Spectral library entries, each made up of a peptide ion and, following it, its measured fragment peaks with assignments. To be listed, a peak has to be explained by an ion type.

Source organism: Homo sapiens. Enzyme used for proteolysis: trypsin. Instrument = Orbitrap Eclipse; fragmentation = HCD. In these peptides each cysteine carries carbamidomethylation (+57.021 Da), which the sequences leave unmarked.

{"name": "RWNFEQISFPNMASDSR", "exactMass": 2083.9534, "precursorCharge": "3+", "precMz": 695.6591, "mzs": [120.080, 212.103, 262.151, 343.143, 343.187, 367.176, 430.686, 431.205, 439.197, 457.231, 464.214, 522.252, 535.251, 604.303, 666.289, 733.342, 763.310, 780.333, 860.359, 861.400, 877.386, 974.484, 1024.452, 1043.509, 1061.521, 1111.485, 1180.594, 1181.603, 1208.583], "intensities": [24, 13, 29, 5, 5, 8, 4, 5, 26, 7, 6, 4, 17, 14, 12, 26, 6, 18, 6, 49, 100, 10, 16, 28, 11, 26, 14, 16, 22], "annotation": ["imm(F)", "internal PN", "y(2)", "internal PNM", "b(2)", "b(5)++", "y(8)-NH3++", "b(6)++", "y(8)++", "b(3)", "y(4)", "b(8)-H2O++", "y(5)", "b(4)", "y(6)", "b(5)", "y(7)-NH3", "y(7)", "y(8)-NH3", "b(6)", "y(8)", "b(7)", "y(9)", "b(8)-H2O", "b(8)", "y(10)", "a(9)", "a(9) 13C", "b(9)"]}
ID confidence: 99%

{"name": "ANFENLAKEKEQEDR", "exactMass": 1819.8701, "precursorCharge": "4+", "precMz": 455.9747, "mzs": [120.080, 158.092, 169.060, 175.119, 186.087, 200.139, 228.134, 244.092, 249.123, 277.118, 290.146, 299.172, 391.161, 402.696, 419.190, 453.900, 458.213, 467.217, 496.915, 531.265, 545.938, 547.247, 558.272, 566.783, 623.325, 671.338, 671.834, 676.289, 680.347, 735.862, 736.360, 744.867, 804.384, 933.425, 1061.519, 1132.553], "intensities": [67, 8, 29, 29, 32, 29, 11, 9, 42, 20, 26, 8, 16, 9, 16, 19, 9, 12, 10, 41, 26, 34, 8, 95, 39, 7, 29, 44, 100, 24, 31, 53, 33, 51, 21, 17], "annotation": ["imm(F)", "a(2)", "b(2)-NH3", "y(1)", "b(2)", "internal AK", "internal NL", "internal EN", "internal FE-CO", "internal FE", "y(2)", "internal NLA", "internal NFE", "y(6)++", "y(3)", "y(11)+++", "y(7)-H2O++", "y(7)++", "y(12)+++", "y(8)++", "y(13)+++", "y(4)", "y(9)-NH3++", "y(9)++", "y(10)++", "y(11)-H2O++", "y(11)-NH3++", "y(5)", "y(11)++", "y(12)-H2O++", "y(12)-NH3++", "y(12)++", "y(6)", "y(7)", "y(8)", "y(9)"]}
ID confidence: 99%

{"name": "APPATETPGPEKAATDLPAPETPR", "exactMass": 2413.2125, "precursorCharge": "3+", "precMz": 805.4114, "mzs": [141.103, 169.098, 272.175, 599.317, 668.334, 670.366, 767.411, 767.878, 781.738, 873.964, 880.496, 924.480, 980.496, 995.516, 1039.541, 1096.565, 1114.588, 1115.072, 1123.580, 1167.619, 1238.648], "intensities": [43, 29, 13, 15, 10, 9, 86, 9, 18, 41, 23, 16, 16, 14, 15, 12, 9, 15, 100, 13, 16], "annotation": ["a(2)", "b(2)", "y(2)", "y(5)", "b(7)", "y(6)", "y(7)", "b(16)++", "y(23)+++", "y(17)++", "y(8)", "y(18)++", "y(19)-NH3++", "y(9)", "y(20)++", "y(10)", "y(22)-H2O++", "y(22)-NH3++", "y(22)++", "y(11)", "y(12)"]}
ID confidence: 99%

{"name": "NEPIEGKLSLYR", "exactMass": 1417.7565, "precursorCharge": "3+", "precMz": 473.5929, "mzs": [175.118, 216.097, 392.565, 538.301, 588.345, 651.382, 836.498, 965.538], "intensities": [46, 67, 71, 100, 84, 54, 77, 100], "annotation": ["y(1)", "a(2)", "y(10)+++", "y(4)", "y(10)++", "y(5)", "y(7)", "y(8)"]}
ID confidence: 99%